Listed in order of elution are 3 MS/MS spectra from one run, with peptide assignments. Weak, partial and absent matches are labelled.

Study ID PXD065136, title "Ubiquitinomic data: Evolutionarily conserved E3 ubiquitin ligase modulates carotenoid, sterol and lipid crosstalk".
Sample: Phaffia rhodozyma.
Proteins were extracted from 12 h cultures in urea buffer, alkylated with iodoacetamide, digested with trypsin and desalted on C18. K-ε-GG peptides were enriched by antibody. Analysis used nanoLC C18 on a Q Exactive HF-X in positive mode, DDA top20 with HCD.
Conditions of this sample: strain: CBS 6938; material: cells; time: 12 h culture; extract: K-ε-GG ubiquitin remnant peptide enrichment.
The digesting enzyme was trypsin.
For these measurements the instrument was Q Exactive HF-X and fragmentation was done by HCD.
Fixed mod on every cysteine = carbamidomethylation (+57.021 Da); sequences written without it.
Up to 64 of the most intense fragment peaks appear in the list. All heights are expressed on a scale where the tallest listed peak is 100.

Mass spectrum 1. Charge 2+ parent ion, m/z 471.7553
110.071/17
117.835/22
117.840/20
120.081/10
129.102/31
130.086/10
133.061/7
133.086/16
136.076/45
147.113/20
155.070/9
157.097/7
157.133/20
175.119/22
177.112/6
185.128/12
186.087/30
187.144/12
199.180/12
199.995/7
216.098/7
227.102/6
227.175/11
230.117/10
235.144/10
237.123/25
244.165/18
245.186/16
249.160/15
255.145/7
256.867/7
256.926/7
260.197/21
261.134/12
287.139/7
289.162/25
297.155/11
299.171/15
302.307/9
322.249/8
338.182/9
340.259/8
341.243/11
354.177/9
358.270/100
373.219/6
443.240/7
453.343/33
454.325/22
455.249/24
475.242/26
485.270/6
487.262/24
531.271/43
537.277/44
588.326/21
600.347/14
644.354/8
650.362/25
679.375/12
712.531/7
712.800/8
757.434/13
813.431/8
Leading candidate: unidentified

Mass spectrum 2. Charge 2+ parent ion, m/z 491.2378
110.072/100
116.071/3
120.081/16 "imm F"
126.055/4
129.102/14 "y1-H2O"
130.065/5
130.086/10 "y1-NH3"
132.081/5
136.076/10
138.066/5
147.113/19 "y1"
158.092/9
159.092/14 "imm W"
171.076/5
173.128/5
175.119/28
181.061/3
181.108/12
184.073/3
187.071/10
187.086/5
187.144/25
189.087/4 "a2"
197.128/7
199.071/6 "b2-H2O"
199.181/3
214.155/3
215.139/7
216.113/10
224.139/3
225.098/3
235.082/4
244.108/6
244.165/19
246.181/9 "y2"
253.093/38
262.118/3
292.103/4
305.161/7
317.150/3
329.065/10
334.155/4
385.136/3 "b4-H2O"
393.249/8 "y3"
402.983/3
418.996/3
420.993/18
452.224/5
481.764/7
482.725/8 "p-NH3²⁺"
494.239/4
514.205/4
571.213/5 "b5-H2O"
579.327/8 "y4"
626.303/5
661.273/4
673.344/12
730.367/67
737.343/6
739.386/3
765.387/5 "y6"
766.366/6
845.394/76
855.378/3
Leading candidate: ESGEWFVK 90%
Modified residues: none
Error: +0.7 ppm
Likely interfering peptide: HDGGFFFR, charge 2, m/z 491.73; its peaks: y1 175.119, b2 253.093, b5 514.205, b6 661.273, y5 673.344, y6 730.367, y7 845.394

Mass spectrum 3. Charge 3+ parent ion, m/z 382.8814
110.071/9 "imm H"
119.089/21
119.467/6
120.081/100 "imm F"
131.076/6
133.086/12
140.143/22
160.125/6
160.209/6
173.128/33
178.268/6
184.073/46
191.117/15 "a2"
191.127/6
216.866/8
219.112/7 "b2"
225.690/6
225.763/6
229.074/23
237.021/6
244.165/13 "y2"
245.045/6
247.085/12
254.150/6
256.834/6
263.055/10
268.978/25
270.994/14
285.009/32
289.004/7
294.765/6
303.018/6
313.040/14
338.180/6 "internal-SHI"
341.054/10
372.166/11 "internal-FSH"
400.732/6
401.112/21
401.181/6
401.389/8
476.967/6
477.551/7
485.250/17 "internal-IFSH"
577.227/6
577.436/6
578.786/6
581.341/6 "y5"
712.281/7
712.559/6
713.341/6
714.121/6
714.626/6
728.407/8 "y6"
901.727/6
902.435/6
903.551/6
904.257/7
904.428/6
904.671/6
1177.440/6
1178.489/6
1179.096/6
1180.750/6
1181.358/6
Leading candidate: FASIFSHIPK 50%